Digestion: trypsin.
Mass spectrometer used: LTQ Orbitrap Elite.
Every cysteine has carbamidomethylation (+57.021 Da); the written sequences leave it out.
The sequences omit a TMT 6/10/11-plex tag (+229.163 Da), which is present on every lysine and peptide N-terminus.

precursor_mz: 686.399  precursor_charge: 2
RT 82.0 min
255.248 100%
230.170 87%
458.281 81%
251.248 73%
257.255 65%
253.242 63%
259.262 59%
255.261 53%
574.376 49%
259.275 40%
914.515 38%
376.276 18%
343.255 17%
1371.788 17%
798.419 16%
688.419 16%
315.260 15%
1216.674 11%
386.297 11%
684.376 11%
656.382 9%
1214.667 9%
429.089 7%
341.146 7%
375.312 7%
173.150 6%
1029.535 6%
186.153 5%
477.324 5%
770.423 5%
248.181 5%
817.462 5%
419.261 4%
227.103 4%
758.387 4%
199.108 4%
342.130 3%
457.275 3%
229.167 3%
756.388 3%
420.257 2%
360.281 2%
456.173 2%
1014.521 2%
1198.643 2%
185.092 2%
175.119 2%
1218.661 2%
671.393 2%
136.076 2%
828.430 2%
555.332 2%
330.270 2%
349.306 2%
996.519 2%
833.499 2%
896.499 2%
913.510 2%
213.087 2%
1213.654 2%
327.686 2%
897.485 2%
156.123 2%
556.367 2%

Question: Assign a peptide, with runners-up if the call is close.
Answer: LDPENPTK
Posterior probability: 0.99

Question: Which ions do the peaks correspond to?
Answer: 230.170 = whole tag, 315.260 = a1, 341.146 = int. PEN, 342.130 = int. DPE, 343.255 = b1, 376.276 = y1, 456.173 = int. DPEN, 458.281 = b2, 477.324 = y2, 555.332 = b3, 556.367 = y3-H2O, 574.376 = y3, 656.382 = a4, 671.393 = y4-NH3, 684.376 = b4, 688.419 = y4, 770.423 = a5, 798.419 = b5, 817.462 = y5, 896.499 = y6-H2O, 897.485 = y6-NH3, 914.515 = y6, 996.519 = b7, 1029.535 = y7, 1371.788 = p

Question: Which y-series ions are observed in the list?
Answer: y1, y2, y3, y4, y5, y6 and y7.